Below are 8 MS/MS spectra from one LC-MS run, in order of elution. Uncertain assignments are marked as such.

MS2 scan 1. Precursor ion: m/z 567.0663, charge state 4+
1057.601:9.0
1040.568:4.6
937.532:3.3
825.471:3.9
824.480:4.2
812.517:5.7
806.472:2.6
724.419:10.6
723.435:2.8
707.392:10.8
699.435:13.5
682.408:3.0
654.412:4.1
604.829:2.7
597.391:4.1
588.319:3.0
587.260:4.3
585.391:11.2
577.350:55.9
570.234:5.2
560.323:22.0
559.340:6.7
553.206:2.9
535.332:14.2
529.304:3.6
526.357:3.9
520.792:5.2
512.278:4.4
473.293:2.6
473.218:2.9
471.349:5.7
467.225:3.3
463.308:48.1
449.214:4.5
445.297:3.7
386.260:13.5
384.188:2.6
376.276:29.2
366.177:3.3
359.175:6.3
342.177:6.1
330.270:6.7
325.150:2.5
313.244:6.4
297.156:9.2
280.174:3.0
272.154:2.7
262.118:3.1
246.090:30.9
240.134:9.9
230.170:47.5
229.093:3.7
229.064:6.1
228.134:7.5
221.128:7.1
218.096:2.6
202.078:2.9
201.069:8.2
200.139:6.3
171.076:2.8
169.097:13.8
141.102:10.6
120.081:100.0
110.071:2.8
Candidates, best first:
1) MNLNNIK[TMT6plex]PAAGSTFNSK[TMT6plex]: high, 99%
Bonds covered: 10 of 16
Peak labels:
- immonium F, 120.081
- int PA-CO, 141.102
- int PA, 169.097
- int NL-CO, 200.139
- a2, 218.096
- int NL, 228.134
- b2-NH3, 229.064
- int NN, 229.093
- tag ion, 230.170
- int PAA, 240.134
- b2, 246.090
- int FN, 262.118
- y3-H2O++, 280.174
- int PAAG, 297.156
- int NLN, 342.177
- b3, 359.175
- y1, 376.276
- int PAAGS, 384.188
- y2-H2O, 445.297
- y2, 463.308
- int IK[TMT6plex], 471.349
- b4, 473.218
- int K[TMT6plex]PA, 526.357
- b7++, 529.304
- y3-H2O, 559.340
- b5-NH3, 570.234
- y3, 577.350
- int NIK[TMT6plex], 585.391
- b5, 587.260
- int K[TMT6plex]PAA, 597.391
- y10++, 604.829
- int NNIK[TMT6plex], 699.435
- y4-NH3, 707.392
- y4, 724.419
- y5, 825.471
- b7, 1057.601

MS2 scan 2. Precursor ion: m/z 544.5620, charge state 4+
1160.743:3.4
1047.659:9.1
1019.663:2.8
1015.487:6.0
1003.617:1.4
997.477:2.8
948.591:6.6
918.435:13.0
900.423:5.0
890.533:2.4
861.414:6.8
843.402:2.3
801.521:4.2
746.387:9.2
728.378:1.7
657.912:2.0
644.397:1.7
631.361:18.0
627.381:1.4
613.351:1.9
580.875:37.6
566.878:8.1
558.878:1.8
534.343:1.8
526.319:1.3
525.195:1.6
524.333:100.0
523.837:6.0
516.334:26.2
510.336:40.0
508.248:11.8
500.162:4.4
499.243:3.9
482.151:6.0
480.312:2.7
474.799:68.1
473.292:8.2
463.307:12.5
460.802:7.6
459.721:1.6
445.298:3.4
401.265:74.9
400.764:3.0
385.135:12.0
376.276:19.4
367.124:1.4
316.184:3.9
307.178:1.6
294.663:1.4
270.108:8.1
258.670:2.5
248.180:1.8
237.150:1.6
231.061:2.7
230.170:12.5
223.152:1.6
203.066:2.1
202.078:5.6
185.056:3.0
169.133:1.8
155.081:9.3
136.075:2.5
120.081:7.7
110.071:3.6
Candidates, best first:
1) [TMT6plex]-K[TMT6plex]VDFVIPGN[Ammonia-loss]DDASK[TMT6plex]: medium, 75%
2) anything else: very low, 25%
Peak labels:
- immonium F, 120.081
- int PG, 155.081
- int DD-CO, 203.066
- y2-H2O++, 223.152
- tag ion, 230.170
- int DD, 231.061
- y3-H2O++, 258.670
- y4-H2O++, 316.184
- int PGN[Ammonia-loss]D, 367.124
- y1, 376.276
- b3++, 401.265
- y2-H2O, 445.298
- y7++, 459.721
- y2, 463.307
- b4++, 474.799
- int PGN[Ammonia-loss]DD, 482.151
- y8-H2O++, 499.243
- y8++, 508.248
- y3-H2O, 516.334
- b5++, 524.333
- y3, 534.343
- b6++, 580.875
- y4-H2O, 631.361
- b8++, 657.912
- y5-H2O, 746.387
- b3, 801.521
- y6-H2O, 843.402
- y6, 861.414
- y7-H2O, 900.423
- y7, 918.435
- b4, 948.591
- y8-H2O, 997.477
- y8, 1015.487
- a5, 1019.663
- b5, 1047.659
- b6, 1160.743

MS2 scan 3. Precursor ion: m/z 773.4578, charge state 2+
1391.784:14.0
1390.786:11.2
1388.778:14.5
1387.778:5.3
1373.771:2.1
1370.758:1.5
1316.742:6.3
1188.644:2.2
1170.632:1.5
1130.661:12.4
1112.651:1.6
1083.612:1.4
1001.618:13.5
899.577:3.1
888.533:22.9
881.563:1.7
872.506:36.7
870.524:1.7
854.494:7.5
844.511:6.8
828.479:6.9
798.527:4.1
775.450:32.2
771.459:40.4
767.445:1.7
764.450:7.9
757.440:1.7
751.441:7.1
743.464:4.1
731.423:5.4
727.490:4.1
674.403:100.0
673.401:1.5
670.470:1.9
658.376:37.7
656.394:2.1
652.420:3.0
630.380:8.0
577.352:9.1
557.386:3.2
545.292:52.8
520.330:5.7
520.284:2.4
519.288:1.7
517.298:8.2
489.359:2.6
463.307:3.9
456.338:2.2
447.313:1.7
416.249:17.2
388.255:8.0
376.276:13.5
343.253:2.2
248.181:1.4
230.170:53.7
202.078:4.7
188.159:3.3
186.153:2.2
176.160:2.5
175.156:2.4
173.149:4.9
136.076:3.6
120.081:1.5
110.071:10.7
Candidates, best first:
1) [TMT6plex]-WEILTPGGSK[TMT6plex]: high, 99%
Bonds covered: 9 of 9
Peak labels:
- tag ion, 230.170
- y1, 376.276
- a1, 388.255
- b1, 416.249
- y2, 463.307
- a2, 517.298
- y3, 520.330
- b2, 545.292
- y4, 577.352
- a3, 630.380
- y5-H2O, 656.394
- b3, 658.376
- y5, 674.403
- a4, 743.464
- y6-H2O, 757.440
- p-H2O++, 764.450
- b4, 771.459
- y6, 775.450
- a5, 844.511
- b5-H2O, 854.494
- y7-H2O, 870.524
- b5, 872.506
- y7, 888.533
- y8, 1001.618
- b8, 1083.612
- y9-H2O, 1112.651
- y9, 1130.661
- b9, 1170.632

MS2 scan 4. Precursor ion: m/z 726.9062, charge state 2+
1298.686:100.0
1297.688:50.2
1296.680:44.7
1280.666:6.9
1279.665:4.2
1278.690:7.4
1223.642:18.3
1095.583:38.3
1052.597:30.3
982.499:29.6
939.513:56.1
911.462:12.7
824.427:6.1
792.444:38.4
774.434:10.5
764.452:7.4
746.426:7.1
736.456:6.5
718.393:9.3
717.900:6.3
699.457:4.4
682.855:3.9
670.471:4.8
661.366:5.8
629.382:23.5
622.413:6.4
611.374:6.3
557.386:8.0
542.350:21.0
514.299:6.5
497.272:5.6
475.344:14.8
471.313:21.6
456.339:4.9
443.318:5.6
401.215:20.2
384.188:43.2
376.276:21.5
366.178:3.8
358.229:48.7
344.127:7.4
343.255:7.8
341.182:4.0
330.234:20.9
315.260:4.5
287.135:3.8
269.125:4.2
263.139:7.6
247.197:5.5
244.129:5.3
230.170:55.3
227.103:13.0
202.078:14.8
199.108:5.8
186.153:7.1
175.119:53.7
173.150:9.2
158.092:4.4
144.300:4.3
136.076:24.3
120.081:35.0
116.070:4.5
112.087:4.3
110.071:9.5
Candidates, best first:
1) [TMT6plex]-QLASYFLPER: high, 99%
Bonds covered: 8 of 9
Peak labels:
- immonium R-NH3, 112.087
- immonium F, 120.081
- immonium Y, 136.076
- y1-NH3, 158.092
- y1, 175.119
- int PE-CO, 199.108
- int PE, 227.103
- tag ion, 230.170
- y2-NH3, 287.135
- a1, 330.234
- b1, 358.229
- y3-NH3, 384.188
- y3, 401.215
- a2, 443.318
- b2, 471.313
- y4-NH3, 497.272
- y4, 514.299
- b3, 542.350
- b4-H2O, 611.374
- b4, 629.382
- y5, 661.366
- p-H2O++, 717.900
- p-NH3++, 718.393
- a5, 764.452
- b5-H2O, 774.434
- b5, 792.444
- y6, 824.427
- y7, 911.462
- b6, 939.513
- y8, 982.499
- b7, 1052.597
- y9, 1095.583
- b9, 1278.690

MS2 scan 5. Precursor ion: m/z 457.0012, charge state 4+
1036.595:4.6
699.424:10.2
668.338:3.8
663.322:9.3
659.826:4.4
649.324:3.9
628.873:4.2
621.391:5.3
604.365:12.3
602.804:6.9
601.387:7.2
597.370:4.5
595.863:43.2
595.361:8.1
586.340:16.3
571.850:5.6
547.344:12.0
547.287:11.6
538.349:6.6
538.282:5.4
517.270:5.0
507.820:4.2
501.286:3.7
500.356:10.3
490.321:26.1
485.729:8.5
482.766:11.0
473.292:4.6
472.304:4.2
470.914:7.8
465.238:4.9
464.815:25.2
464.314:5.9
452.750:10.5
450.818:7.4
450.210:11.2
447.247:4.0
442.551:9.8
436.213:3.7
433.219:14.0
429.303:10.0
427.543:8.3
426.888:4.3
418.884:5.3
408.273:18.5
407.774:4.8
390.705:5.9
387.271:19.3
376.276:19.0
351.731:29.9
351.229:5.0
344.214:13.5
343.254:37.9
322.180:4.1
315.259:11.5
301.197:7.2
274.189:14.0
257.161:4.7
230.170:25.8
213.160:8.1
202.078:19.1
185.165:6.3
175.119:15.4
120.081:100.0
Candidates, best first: unassigned

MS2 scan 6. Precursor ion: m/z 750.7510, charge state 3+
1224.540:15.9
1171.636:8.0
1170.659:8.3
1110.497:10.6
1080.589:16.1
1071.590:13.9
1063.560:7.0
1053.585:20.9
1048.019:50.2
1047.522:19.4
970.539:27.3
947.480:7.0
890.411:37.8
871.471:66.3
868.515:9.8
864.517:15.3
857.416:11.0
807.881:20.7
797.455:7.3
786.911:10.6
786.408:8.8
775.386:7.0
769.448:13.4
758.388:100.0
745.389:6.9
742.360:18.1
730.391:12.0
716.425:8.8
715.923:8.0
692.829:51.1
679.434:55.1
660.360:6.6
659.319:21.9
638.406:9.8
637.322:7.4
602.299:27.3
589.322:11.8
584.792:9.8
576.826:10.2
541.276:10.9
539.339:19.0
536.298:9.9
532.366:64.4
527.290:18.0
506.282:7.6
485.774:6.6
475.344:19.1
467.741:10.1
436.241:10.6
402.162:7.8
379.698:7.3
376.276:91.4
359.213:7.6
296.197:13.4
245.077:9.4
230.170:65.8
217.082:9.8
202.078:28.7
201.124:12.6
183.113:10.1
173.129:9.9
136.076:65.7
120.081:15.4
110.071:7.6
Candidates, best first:
1) [TMT6plex]-AEGN[Deamidated]GVIVTVSQ[Deamidated]NAFGVK[TMT6plex]: fairly high, 90%
Bonds covered: 12 of 17
Peak labels:
- immonium F, 120.081
- int VT-CO, 173.129
- int VT-H2O, 183.113
- int VT, 201.124
- int SQ[Deamidated], 217.082
- tag ion, 230.170
- y1, 376.276
- int SQ[Deamidated]NA, 402.162
- y2, 475.344
- y3, 532.366
- b4, 602.299
- b5, 659.319
- y4, 679.434
- a6, 730.391
- b6, 758.388
- y6, 864.517
- b7, 871.471
- b8, 970.539
- b9-H2O, 1053.585
- y8-NH3, 1063.560
- b9, 1071.590
- y8, 1080.589
- b10, 1170.659

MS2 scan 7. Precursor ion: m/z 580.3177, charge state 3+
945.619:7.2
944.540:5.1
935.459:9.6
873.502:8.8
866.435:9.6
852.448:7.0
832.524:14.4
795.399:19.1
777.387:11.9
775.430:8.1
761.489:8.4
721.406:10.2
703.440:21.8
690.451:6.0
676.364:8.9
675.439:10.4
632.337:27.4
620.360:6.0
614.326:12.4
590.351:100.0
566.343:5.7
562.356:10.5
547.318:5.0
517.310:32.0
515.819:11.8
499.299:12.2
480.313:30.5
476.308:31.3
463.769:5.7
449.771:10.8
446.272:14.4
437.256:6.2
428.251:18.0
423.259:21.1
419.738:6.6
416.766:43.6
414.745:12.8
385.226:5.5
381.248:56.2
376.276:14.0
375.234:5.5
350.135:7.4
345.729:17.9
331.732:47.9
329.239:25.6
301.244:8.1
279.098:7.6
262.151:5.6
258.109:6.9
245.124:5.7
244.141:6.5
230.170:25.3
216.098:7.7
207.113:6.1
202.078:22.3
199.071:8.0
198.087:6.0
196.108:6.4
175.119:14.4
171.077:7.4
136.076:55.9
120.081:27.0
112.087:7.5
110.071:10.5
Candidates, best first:
1) [TMT6plex]-VFNLTS[Dehydrated]AYDAAISR: medium, 65%
2) [TMT6plex]-VFNLT[Dehydrated]SAYDAAISR: very low, 25%
The site of the modification is ambiguous.
Peak labels (top candidate):
- immonium R-NH3, 112.087
- immonium F, 120.081
- immonium Y, 136.076
- int TS[Dehydrated], 171.077
- y1, 175.119
- tag ion, 230.170
- y2-H2O, 244.141
- y2-NH3, 245.124
- int DAA, 258.109
- y2, 262.151
- int YD, 279.098
- a1, 301.244
- b1, 329.239
- int AYD, 350.135
- y3, 375.234
- y4, 446.272
- b2, 476.308
- y5-H2O, 499.299
- y5, 517.310
- a3, 562.356
- b3, 590.351
- y6-H2O, 614.326
- y6, 632.337
- a4, 675.439
- b4, 703.440
- y7-H2O, 777.387
- y7, 795.399
- y8, 866.435
- b6, 873.502
- y9, 935.459
- b7, 944.540

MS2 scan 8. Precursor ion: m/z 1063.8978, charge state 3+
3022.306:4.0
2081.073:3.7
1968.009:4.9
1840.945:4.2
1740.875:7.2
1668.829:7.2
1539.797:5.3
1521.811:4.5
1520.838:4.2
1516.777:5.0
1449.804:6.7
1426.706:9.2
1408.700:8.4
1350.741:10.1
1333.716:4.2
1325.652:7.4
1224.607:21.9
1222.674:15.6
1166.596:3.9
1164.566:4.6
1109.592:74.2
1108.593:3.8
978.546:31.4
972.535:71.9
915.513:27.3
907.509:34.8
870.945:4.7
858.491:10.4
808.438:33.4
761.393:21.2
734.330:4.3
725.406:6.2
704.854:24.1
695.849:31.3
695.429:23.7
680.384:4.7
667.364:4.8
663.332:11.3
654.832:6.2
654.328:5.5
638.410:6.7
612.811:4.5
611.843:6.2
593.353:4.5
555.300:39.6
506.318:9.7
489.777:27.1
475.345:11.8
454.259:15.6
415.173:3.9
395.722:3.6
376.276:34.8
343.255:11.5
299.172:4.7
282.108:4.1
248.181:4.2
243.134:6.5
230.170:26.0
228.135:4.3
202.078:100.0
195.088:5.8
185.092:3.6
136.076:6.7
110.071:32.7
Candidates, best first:
1) [TMT6plex]-LYSSQVAMDTTIEAVQIHGGYGYVK[TMT6plex] selected as M+1: high, 99%
Bonds covered: 24 of 24
Peak labels:
- immonium H, 110.071
- immonium Y, 136.076
- int HG, 195.088
- int QV, 228.135
- tag ion, 230.170
- int IE, 243.134
- int QVA, 299.172
- b1, 343.255
- y1, 376.276
- int HGGY, 415.173
- y2, 475.345
- b2, 506.318
- y8++, 555.300
- b3, 593.353
- y9++, 611.843
- y3, 638.410
- y10-NH3++, 667.364
- b4, 680.384
- y4, 695.429
- y11++, 725.406
- b5, 808.438
- y5, 858.491
- b6, 907.509
- y6, 915.513
- y7, 972.535
- b7, 978.546
- b8, 1109.592
- y9, 1222.674
- b9, 1224.607
- b10, 1325.652
- y10-NH3, 1333.716
- y10, 1350.741
- b11-H2O, 1408.700
- b11, 1426.706
- y11, 1449.804
- y12, 1520.838
- b12, 1539.797
- b13, 1668.829

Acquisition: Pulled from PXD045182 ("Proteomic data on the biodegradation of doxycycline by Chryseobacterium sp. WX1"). The sample comes from Chryseobacterium sp. P567. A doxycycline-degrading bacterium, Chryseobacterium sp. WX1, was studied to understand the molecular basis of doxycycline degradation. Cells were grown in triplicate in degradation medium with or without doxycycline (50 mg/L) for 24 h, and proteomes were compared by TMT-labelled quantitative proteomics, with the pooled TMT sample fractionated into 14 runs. Recorded for this sample: strain: WX1; material: cells; time: 24 h; medium: doxycycline degradation medium. Protease for the digest: trypsin. Spectra from Orbitrap Exploris 480, fragmentation method HCD.